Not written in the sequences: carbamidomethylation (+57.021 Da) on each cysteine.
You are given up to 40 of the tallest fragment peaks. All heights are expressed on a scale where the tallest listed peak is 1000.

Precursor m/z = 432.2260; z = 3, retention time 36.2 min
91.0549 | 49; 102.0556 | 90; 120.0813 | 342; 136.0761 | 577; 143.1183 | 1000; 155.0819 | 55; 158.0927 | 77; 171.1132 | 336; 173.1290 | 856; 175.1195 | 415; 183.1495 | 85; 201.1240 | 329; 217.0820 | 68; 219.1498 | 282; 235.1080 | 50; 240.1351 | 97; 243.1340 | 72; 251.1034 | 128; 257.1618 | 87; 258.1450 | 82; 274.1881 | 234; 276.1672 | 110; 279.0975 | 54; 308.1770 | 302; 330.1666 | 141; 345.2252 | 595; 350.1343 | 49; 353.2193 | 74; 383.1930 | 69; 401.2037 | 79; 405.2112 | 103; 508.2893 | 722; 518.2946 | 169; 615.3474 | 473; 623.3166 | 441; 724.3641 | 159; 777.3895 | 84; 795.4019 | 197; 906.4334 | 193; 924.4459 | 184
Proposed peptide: AVSLEATDYAVR, probability 0.99
Formula: C56H91N15O20
Calculated mass: 1293.6565 Da
Intensity explained: 79%
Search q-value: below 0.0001
Observed mass: 1293.656 Da
Stretches of unproven order: A1-V2
Explained peaks: a2 (143.1183); int SL-CO (173.1290); y4 (508.2893); y3 (345.2252); immonium Y (136.0761); y5 (623.3166); y1 (175.1195); b2 (171.1132); int SL (201.1240); y2 (274.1881); y7 (795.4019); y8-H2O (906.4334); y8 (924.4459); y6 (724.3641); int SLE (330.1666); int DY-CO (251.1034); b3-H2O (240.1351); immonium E (102.0556); y2-NH3 (257.1618); y7-H2O (777.3895); b3 (258.1450); int SLEA (401.2037); y1-NH3 (158.0927); b4-H2O (353.2193); int LE (243.1340); int TD (217.0820); int DY (279.0975); int YA (235.1080); int DYA (350.1343)

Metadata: The analysed material came from Fusarium graminearum. The sample: extract: stress granule-enriched fraction. Proteolytic enzyme: trypsin. Spectra from Q Exactive.